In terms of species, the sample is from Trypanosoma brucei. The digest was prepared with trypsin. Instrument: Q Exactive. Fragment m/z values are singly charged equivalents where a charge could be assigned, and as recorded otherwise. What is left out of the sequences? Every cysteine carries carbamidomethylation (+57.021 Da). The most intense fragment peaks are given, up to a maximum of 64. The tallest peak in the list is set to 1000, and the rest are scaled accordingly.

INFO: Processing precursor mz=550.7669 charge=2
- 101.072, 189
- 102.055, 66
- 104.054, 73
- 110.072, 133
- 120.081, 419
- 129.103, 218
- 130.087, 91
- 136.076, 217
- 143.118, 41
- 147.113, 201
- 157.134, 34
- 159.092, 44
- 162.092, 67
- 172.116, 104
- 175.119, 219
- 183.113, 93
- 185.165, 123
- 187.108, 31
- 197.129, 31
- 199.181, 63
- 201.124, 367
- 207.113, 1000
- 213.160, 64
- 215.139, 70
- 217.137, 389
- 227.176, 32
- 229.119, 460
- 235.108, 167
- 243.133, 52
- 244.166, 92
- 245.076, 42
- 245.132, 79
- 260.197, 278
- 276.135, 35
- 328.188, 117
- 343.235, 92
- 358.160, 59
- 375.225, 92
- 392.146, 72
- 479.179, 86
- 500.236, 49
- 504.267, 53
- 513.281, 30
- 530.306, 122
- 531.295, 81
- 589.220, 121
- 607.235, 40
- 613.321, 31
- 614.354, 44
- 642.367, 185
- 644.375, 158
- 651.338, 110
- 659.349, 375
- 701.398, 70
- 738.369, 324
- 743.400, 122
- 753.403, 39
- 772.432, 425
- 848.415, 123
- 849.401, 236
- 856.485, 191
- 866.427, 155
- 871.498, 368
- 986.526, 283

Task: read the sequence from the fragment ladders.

With m/z 550.7669 and charge 2+, the precursor has a neutral mass of 1099.519 Da.

y ions: C-terminus first, starting mass water plus a proton (19.018):
y1 147.113: +128.095 = K
y2 260.197: +113.084 = L/I
y3 375.225: +115.028 = D
y4 504.267: +129.042 = E
y5 651.338: +147.071 = F
y6 738.369: +87.031 = S
y7 866.427: +128.058 = Q
Whole peptide (MH+) minus the last y ion: 234.10 = a mass that would fit A + Y, or F + S, or H + P

These steps get as far as [234.10]QSFEDLK, leaving the gaps open. I and L are not distinguished.

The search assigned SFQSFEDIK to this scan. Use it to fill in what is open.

The gap of 234.10 is SF, calculated 234.100.
Its calculated mass is 1099.519 Da, and the precursor gives 1099.519.

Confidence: confident
Peaks accounted for:
m/z 207.113: a_2
m/z 120.081: Imm-F
m/z 738.369: y_6
m/z 260.197: y_2
m/z 849.401: y_7-NH3
m/z 129.103: y_1-H2O
m/z 147.113: y_1
m/z 101.072: Imm-Q
m/z 235.108: b_2
m/z 866.427: y_7
m/z 848.415: y_7-H2O
m/z 651.338: y_5
m/z 375.225: y_3
m/z 130.087: y_1-NH3
m/z 479.179: internal-SFED
m/z 392.146: internal-FED
m/z 102.055: Imm-E
m/z 358.160: internal-EDI
m/z 504.267: y_4